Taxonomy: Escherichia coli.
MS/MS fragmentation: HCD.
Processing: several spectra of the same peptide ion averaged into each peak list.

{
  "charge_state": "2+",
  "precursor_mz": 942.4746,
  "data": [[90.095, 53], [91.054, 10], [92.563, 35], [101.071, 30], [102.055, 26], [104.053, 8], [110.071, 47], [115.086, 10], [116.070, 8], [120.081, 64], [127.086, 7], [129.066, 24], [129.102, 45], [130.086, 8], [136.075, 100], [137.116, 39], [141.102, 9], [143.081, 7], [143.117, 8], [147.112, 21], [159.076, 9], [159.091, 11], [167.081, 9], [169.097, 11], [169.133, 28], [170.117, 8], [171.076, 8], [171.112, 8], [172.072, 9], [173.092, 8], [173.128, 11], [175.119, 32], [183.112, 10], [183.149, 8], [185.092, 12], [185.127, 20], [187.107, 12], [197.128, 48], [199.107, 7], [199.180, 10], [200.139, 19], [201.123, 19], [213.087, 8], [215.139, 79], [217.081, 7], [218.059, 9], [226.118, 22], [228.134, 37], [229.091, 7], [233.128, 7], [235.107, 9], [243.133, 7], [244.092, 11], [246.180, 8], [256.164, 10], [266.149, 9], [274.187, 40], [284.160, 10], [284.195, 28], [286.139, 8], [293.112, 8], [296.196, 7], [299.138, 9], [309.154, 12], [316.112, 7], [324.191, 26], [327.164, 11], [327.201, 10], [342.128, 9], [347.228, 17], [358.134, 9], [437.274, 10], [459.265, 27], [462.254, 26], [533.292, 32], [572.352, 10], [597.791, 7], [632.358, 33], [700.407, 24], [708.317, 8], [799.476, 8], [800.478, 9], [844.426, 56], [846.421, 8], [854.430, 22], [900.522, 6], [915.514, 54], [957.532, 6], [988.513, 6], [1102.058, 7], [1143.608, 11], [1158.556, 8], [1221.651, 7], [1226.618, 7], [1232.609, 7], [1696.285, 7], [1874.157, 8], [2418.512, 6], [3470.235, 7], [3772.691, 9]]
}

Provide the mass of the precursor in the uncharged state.
Result 1882.935 Da; calc: (m/z − 1.00728) × 2.

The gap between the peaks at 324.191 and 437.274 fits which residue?
The spacing of 113.083 matches leucine or isoleucine (L/I), whose residue mass is 113.084.

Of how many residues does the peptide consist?
A total of 18 residues.

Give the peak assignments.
[(147.11, "y1 +K"), (246.18, "y2 +V"), (347.23, "y3 +T"), (462.25, "y4 +N[+0.9840]"), (533.29, "y5 +A"), (632.36, "y6 +V"), (915.51, "y9 +PSV"), (324.19, "b3 +Q[-17.0265]IV"), (437.27, "b4 +L"), (129.10, "y1-H2O"), (130.09, "y1-NH3"), (197.13, "a2"), (296.20, "a3"), (102.06, "immonium E")]

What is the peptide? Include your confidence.
- Q[-17.0265]IVLNCGEEPSVVAN[+0.9840]TVK (prob. 99%)

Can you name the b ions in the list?
b3 and b4.

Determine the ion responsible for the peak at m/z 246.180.
At m/z 246.180 the ion is y2, which denotes the last 2 residues (VK), charge 1+.

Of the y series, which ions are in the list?
y1, y2, y3, y4, y5, y6 and y9.

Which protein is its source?
Chaperonin GroEL (groEL, P0A6F5), residues 453 to 470.